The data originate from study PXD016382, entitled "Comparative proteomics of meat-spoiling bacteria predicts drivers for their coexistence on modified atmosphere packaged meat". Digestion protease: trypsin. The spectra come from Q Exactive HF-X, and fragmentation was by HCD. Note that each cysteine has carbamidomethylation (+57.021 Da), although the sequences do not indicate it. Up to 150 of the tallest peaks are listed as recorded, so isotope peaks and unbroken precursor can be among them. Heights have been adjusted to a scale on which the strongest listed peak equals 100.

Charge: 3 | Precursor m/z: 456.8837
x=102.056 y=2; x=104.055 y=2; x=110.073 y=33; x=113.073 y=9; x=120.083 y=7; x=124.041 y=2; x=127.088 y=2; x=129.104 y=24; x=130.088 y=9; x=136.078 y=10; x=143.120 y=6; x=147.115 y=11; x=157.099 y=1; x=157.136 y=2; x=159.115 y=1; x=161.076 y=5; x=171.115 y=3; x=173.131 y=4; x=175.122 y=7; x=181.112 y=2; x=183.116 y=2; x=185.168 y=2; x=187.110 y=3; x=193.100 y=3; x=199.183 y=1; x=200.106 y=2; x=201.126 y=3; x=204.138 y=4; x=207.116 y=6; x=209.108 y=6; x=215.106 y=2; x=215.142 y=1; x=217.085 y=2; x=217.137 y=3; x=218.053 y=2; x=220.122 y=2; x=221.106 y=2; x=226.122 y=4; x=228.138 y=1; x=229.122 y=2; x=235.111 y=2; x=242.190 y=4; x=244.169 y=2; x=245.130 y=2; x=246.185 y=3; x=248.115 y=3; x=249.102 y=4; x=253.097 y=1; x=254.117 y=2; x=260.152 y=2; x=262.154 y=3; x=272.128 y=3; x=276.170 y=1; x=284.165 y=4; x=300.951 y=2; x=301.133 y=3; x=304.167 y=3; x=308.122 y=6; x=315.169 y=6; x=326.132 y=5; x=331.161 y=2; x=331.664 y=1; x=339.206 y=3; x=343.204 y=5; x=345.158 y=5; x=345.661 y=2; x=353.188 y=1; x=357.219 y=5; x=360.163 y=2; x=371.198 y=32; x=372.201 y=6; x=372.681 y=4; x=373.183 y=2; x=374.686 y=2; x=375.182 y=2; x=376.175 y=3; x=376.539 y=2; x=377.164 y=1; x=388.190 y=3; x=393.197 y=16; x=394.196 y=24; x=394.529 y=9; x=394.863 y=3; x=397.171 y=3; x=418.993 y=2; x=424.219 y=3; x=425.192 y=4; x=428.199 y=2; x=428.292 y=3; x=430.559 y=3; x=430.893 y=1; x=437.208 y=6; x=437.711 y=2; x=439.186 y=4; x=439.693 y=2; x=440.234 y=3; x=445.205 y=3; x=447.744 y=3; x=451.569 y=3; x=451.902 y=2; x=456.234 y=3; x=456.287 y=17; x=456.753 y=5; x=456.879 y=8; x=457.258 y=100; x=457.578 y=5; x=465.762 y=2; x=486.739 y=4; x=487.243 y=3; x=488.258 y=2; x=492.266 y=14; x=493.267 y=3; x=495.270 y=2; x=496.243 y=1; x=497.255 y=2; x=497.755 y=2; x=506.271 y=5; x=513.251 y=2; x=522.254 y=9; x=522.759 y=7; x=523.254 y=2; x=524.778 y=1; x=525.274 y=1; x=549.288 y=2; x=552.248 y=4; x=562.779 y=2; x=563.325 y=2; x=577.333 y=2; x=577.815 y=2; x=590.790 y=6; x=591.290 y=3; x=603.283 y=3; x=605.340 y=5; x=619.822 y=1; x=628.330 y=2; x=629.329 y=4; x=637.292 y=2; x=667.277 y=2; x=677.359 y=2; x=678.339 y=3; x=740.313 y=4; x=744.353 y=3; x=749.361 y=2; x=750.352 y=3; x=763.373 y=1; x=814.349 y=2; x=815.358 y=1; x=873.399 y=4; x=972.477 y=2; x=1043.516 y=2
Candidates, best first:
1. GMHAVEDHVMSR, 99%
Modified residues: none | Formula: C55H89N19O18S2 | Theoretical neutral mass: 1367.6074 Da | Precursor error: +15.9 ppm | Explained intensity: 33% | Bonds covered: 10 of 11 | Protein match: HD domain-containing protein (ywfO, A0A1D2L269) | Protein positions: 215-226 | Order not fixed by the main ion series: G1-M2
Assigned peaks:
102.056,E immonium
104.055,M immonium
110.073,H immonium
161.076,a2
175.122,y1
245.130,y2-NH3
262.154,y2
308.122,b3-H2O
315.169,y5^2
326.132,b3
372.681,y6^2
373.183,y6^2 13C
375.182,y3-H2O
376.175,y3-NH3
393.197,y3
394.196,y10^3
394.529,y10^3 13C
394.863,y10^3 13C2
397.171,b4
428.199,y7-H2O^2
437.208,y7^2
437.711,y7^2 13C
439.186,b8^2
456.879,parent^3
486.739,y8^2
487.243,y8^2 13C
492.266,y4
493.267,y4 13C
496.243,b5
513.251,y9-H2O^2
522.254,y9^2
522.759,y9^2 13C
590.790,y10^2
591.290,y10^2 13C
629.329,y5
740.313,b7
744.353,y6
873.399,y7
972.477,y8
1043.516,y9